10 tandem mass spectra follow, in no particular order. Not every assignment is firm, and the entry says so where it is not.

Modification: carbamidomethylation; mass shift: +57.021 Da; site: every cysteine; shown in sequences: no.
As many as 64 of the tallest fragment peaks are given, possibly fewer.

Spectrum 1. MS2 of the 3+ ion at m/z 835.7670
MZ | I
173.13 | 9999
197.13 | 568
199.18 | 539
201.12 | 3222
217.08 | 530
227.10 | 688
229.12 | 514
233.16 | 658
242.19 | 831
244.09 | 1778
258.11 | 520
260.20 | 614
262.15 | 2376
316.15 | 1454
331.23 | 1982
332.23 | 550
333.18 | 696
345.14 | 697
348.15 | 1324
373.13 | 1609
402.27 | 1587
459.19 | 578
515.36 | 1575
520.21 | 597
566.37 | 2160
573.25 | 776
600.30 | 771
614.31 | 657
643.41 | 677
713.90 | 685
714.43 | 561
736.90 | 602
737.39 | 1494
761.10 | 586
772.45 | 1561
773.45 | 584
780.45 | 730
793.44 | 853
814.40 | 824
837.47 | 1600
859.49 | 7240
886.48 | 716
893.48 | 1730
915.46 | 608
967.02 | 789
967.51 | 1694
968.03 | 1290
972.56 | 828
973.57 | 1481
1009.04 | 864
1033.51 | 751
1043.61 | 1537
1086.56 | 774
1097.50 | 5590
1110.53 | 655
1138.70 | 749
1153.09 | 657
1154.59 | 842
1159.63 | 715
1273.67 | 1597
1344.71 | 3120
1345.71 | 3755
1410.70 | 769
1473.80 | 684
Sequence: SLDQEFAELKADDAISEQLAALK
Confidence: very strong, 99%
Monoisotopic mass: 2504.2646 Da; Matched intensity: 62%; Observed mass: 2504.279 Da
What each peak is:
260.20: y(2)
331.23: y(3)
402.27: y(4)
515.36: y(5)
643.41: y(6)
772.45: y(7)
859.49: y(8)
1043.61: y(10)
1273.67: y(12)
1344.71: y(13)
736.90: y(14)(2+)
793.44: y(15)(2+)
893.48: y(17)(2+)
967.02: y(18)(2+)
1153.09: y(21)(2+)
201.12: b(2)
316.15: b(3)
573.25: b(5)
242.19: y(2)-H2O
1086.56: y(20)-H2O(2+)
173.13: a(2)
217.08: int. SE
229.12: int. LD
244.09: int. DQ
258.11: int. QE
345.14: int. SEQ
348.15: int. EFA
373.13: int. DQE
520.21: int. DQEF
967.51: y(18)(2+) 13C
1345.71: y(13) 13C

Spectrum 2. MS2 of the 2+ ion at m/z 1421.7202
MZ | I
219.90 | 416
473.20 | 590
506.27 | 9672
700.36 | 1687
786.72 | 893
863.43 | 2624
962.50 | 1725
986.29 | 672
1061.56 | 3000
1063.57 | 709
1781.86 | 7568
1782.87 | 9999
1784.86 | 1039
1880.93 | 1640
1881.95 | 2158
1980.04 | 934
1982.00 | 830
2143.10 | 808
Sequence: VKDSNGVYVVPAFTGLGAPYWDPYAR
Confidence: weak, 60%
Close rivals: anything else [weak, 40%]
Observed mass: 2841.426 Da
What each peak is:
506.27: y(4)
1781.86: y(16)
1880.93: y(17)
2143.10: y(19)
700.36: b(7)
863.43: b(8)
962.50: b(9)
1061.56: b(10)
1782.87: y(16) 13C
1881.95: y(17) 13C

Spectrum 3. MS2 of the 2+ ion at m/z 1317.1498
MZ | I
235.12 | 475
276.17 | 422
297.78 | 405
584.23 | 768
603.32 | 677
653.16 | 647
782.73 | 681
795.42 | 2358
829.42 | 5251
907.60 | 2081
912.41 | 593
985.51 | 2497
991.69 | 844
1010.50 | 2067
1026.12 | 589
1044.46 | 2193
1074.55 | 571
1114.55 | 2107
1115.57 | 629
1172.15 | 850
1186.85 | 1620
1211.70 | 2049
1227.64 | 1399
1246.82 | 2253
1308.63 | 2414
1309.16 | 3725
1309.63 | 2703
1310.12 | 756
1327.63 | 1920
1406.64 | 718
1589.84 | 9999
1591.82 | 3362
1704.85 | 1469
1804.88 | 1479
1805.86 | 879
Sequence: NNGSEVQSLDPHKIEGVPENNVTR
Confidence: strong, 90%
Monoisotopic mass: 2632.2841 Da; Matched intensity: 54%; Observed mass: 2632.285 Da
What each peak is:
276.17: y(2)
603.32: y(5)
829.42: y(7)
985.51: y(9)
1114.55: y(10)
1227.64: y(11)
1589.84: y(14)
795.42: y(14)(2+)
1704.85: y(15)
1044.46: b(10)
1804.88: b(17)
584.23: b(6)-NH3
912.41: b(9)-NH3
1308.63: precursor-NH3(2+)
235.12: int. PH

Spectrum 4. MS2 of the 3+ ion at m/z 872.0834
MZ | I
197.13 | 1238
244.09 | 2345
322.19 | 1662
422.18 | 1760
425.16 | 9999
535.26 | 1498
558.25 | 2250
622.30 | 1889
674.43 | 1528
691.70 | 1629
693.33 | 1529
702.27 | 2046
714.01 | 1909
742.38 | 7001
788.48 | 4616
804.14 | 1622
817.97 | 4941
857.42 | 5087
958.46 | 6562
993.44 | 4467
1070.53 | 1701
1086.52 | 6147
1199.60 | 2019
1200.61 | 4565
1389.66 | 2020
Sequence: DQSNIYTYDTTLLQTDYSGLFR
Confidence: strong, 90%
Monoisotopic mass: 2613.2235 Da; Matched intensity: 42%; Observed mass: 2613.228 Da
What each peak is:
322.19: y(2)
742.38: y(6)
857.42: y(7)
958.46: y(8)
1086.52: y(9)
1199.60: y(10)
244.09: b(2)
558.25: b(5)
535.26: y(9)-NH3(2+)

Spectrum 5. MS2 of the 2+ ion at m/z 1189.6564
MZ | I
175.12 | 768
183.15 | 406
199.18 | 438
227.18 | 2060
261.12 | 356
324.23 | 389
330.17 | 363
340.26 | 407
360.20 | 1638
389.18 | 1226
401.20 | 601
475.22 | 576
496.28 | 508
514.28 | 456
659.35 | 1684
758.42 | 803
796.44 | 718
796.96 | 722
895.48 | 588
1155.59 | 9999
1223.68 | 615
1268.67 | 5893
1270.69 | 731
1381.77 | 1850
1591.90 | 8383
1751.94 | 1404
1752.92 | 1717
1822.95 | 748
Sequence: LLLSEACPLILPYHVALDNAR
Confidence: very strong, 99%
Monoisotopic mass: 2377.2828 Da; Matched intensity: 87%; Observed mass: 2377.298 Da
What each peak is:
175.12: y(1)
360.20: y(3)
475.22: y(4)
659.35: y(6)
758.42: y(7)
895.48: y(8)
1155.59: y(10)
1268.67: y(11)
1381.77: y(12)
1591.90: y(14)
796.44: y(14)(2+)
1751.94: y(15)
1822.95: y(16)
227.18: b(2)
340.26: b(3)
1223.68: b(11)
199.18: a(2)
261.12: int. PY
324.23: int. PLI
330.17: int. LSE
401.20: int. LSEA

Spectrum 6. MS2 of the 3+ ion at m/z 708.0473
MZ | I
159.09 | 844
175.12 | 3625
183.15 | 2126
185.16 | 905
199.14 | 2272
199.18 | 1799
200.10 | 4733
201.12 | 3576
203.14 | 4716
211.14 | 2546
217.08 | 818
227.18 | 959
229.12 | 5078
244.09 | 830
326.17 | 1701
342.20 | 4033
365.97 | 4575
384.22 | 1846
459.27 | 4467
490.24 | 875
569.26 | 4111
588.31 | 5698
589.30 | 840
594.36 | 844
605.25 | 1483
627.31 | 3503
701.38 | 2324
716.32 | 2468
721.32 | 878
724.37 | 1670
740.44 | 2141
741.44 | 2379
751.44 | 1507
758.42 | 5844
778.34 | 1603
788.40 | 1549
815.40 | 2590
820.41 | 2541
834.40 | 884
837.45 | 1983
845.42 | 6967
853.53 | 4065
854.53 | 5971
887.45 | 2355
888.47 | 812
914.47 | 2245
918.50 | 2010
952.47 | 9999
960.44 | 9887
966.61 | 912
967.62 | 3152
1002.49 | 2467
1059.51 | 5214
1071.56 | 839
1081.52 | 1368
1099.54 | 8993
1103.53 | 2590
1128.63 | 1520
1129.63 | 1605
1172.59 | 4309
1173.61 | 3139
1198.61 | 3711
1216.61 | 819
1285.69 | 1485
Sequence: AQIAENPLILVDGSSYLYR
Confidence: very strong, 99%
Monoisotopic mass: 2121.1106 Da; Matched intensity: 24%; Observed mass: 2121.120 Da
What each peak is:
175.12: y(1)
788.40: y(6)
845.42: y(7)
960.44: y(8)
1059.51: y(9)
1172.59: y(10)
1285.69: y(11)
200.10: b(2)
384.22: b(4)
627.31: b(6)
837.45: b(8)

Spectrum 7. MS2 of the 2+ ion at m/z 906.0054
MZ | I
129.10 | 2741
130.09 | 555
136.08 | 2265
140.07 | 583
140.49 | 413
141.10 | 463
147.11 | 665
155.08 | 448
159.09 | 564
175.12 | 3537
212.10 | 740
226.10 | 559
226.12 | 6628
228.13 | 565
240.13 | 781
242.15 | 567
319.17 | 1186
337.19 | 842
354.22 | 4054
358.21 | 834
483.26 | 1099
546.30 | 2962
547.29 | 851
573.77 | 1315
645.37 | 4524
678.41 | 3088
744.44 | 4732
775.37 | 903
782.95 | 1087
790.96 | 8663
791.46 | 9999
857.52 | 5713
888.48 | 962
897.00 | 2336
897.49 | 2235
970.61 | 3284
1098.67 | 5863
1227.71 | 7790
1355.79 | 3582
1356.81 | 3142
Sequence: ETPQKEQILVVNLSGR
Confidence: very strong, 99%
Monoisotopic mass: 1809.9949 Da; Matched intensity: 80%; Observed mass: 1809.996 Da
What each peak is:
175.12: y(1)
319.17: y(3)
546.30: y(5)
645.37: y(6)
744.44: y(7)
857.52: y(8)
970.61: y(9)
1098.67: y(10)
1227.71: y(11)
1355.79: y(12)
678.41: y(12)(2+)
790.96: y(14)(2+)
897.00: precursor-H2O(2+)
897.49: precursor-NH3(2+)
226.12: int. PQ
228.13: int. NL
242.15: int. QI
354.22: int. PQK
483.26: int. PQKE
791.46: y(14)(2+) 13C

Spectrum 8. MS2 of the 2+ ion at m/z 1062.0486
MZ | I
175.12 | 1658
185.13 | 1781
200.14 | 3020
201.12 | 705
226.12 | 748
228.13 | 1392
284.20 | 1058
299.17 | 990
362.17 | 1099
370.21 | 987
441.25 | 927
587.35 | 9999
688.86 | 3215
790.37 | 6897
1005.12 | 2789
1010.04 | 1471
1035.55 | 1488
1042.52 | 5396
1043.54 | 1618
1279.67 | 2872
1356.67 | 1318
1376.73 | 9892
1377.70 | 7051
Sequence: IAVFDSNPPFGYIDPQSKK
Confidence: strong, 90%
Monoisotopic mass: 2122.0735 Da; Matched intensity: 48%; Observed mass: 2122.083 Da
What each peak is:
587.35: y(5)
1035.55: y(9)
1279.67: y(11)
1376.73: y(12)
688.86: y(12)(2+)
185.13: b(2)
284.20: b(3)
226.12: int. PQ
362.17: int. VFD
441.25: int. PQSK

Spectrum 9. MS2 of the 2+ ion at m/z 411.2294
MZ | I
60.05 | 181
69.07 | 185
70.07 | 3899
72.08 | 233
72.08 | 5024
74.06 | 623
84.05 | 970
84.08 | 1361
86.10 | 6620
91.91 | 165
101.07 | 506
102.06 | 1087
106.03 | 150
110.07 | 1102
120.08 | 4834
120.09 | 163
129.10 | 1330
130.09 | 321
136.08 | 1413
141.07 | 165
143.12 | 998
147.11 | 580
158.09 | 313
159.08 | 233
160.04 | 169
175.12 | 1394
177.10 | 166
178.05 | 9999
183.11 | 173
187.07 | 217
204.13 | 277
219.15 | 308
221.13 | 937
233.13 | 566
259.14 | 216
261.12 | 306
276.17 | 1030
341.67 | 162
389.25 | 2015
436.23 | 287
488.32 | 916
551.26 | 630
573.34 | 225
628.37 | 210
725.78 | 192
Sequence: EGFVLTR
Confidence: moderate, 80%
Close rivals: anything else [very weak, 20%]
Observed mass: 820.444 Da
What each peak is:
175.12: y(1)
276.17: y(2)
389.25: y(3)
488.32: y(4)
187.07: b(2)
158.09: y(1)-NH3
259.14: y(2)-NH3
102.06: a(1)
159.08: a(2)
72.08: imm. V
74.06: imm. T
84.05: imm. E-H2O
86.10: imm. L/I
120.08: imm. F

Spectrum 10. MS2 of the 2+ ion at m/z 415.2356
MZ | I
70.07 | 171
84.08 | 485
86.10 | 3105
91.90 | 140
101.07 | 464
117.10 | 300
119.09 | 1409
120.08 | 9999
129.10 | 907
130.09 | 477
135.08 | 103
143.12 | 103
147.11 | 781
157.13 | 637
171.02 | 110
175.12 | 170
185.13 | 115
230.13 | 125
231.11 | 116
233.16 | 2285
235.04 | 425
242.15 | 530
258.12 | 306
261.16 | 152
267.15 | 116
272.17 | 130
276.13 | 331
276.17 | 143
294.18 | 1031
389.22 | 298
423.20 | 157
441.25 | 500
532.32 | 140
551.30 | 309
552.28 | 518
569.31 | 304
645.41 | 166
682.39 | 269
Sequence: AVRNQNK
Confidence: weak, 45%
Close rivals: anything else [weak, 55%]
Observed mass: 828.457 Da
What each peak is:
147.11: y(1)
261.16: y(2)
389.22: y(3)
441.25: b(4)
569.31: b(5)
129.10: y(1)-H2O
130.09: y(1)-NH3
551.30: b(5)-H2O
552.28: b(5)-NH3
143.12: a(2)
84.08: imm. K-NH3
101.07: imm. Q

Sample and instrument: For digestion, trypsin was used. How were the spectra acquired? On Q Exactive HF, using HCD.